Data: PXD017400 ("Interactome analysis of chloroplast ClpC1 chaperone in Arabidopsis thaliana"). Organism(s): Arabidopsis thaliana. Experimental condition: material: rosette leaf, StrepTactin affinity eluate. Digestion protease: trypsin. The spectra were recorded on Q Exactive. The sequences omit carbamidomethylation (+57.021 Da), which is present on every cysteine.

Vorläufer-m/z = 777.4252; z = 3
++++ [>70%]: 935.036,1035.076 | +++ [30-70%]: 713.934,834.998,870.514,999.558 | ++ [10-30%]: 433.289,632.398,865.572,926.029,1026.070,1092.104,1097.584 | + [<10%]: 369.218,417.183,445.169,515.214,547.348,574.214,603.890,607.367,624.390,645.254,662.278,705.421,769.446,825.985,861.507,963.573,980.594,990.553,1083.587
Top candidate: FNAEEAIEYGLIDKIVRPPR, 99%
Modifications: none
Elemental formula: C106H168N28O31
Calculated monoisotopic mass: 2329.2430 Da
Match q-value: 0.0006
Observed mass: 2329.254 Da
Residues the ladder does not order: I7-E8, K14-I15, V16-R17, P18-R20
Identified fragments: 369.218 [y3], 433.289 [y7^2], 445.169 [b4-17], 547.348 [y9^2], 574.214 [b5-17], 603.890 [y10^2], 607.367 [y5-17], 624.390 [y5], 632.398 [y11^2], 645.254 [b6-17], 662.278 [b6], 705.421 [y12-17^2], 713.934 [y12^2], 769.446 [y13-18^2], 825.985 [y14-18^2], 834.998 [y14^2], 861.507 [y15-18^2], 865.572 [y7], 870.514 [y15^2], 926.029 [y16-18^2], 935.036 [y16^2], 963.573 [y8-17], 980.594 [y8], 990.553 [y17-18^2], 999.558 [y17^2], 1026.070 [y18-18^2], 1035.076 [y18^2], 1083.587 [y19-17^2], 1092.104 [y19^2]